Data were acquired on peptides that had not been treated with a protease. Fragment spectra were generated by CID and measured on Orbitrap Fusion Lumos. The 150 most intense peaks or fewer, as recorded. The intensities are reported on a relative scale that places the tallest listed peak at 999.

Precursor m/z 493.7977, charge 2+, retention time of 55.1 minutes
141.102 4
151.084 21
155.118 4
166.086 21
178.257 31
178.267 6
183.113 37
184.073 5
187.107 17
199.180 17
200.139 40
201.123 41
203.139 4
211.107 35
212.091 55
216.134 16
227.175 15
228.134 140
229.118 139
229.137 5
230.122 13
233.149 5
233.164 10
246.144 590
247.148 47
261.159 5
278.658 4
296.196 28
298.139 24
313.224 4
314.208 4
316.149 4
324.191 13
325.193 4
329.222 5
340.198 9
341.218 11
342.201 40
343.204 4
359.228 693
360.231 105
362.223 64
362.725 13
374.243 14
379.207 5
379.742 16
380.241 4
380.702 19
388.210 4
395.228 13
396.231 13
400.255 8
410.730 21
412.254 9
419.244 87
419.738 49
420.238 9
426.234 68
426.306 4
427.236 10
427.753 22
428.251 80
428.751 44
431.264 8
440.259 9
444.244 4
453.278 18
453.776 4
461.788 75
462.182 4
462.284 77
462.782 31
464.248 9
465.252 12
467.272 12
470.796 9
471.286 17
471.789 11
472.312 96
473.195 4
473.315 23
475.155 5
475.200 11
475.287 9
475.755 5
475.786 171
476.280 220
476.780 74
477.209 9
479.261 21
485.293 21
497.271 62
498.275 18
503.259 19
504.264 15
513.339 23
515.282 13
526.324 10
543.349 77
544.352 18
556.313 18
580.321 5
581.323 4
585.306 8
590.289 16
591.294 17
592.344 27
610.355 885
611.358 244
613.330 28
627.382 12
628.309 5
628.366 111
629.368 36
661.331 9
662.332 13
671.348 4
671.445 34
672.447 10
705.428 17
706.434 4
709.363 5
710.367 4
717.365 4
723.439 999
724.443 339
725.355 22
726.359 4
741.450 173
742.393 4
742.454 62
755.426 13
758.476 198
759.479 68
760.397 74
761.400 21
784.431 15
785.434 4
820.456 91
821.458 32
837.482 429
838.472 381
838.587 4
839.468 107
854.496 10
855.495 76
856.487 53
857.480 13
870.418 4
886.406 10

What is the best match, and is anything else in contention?
EVSKAIINI
ID confidence: 99%

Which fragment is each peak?
m/z 246.144: y2
m/z 359.228: y3
m/z 472.312: y4
m/z 543.349: y5
m/z 671.445: y6
m/z 758.476: y7
m/z 379.742: y7^2
m/z 229.118: b2
m/z 316.149: b3
m/z 444.244: b4
m/z 515.282: b5
m/z 628.366: b6
m/z 741.450: b7
m/z 855.495: b8
m/z 428.251: b8^2
m/z 228.134: y2-H2O
m/z 341.218: y3-H2O
m/z 342.201: y3-NH3
m/z 526.324: y5-NH3
m/z 211.107: b2-H2O
m/z 298.139: b3-H2O
m/z 426.234: b4-H2O
m/z 497.271: b5-H2O
m/z 610.355: b6-H2O
m/z 723.439: b7-H2O
m/z 362.223: b7-H2O^2
m/z 837.482: b8-H2O
m/z 838.472: b8-NH3
m/z 419.244: b8-H2O^2
m/z 419.738: b8-NH3^2
m/z 201.123: a2
m/z 187.107: internal VS
m/z 199.180: internal II-CO
m/z 200.139: internal KA
m/z 216.134: internal SK
m/z 227.175: internal II
m/z 313.224: internal KAI
m/z 400.255: internal SKAI
m/z 412.254: internal AIIN
m/z 426.306: internal KAII
m/z 229.137: y2-H2O+i
m/z 230.122: b2+i
m/z 247.148: y2+i
m/z 343.204: y3-NH3+i
m/z 360.231: y3+i
m/z 362.725: b7-H2O^2+i
m/z 380.241: y7^2+i
m/z 420.238: b8-NH3^2+i
m/z 427.236: b4-H2O+i
m/z 428.751: b8^2+i
m/z 473.315: y4+i
m/z 498.275: b5-H2O+i
m/z 544.352: y5+i
m/z 611.358: b6-H2O+i
m/z 629.368: b6+i
m/z 672.447: y6+i
m/z 724.443: b7-H2O+i
m/z 742.454: b7+i
m/z 759.479: y7+i
m/z 839.468: b8-NH3+i

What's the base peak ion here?
For m/z 723.439, the assignment is b7-H2O: the first 7 residues (EVSKAII), charge 1+ after loss of water.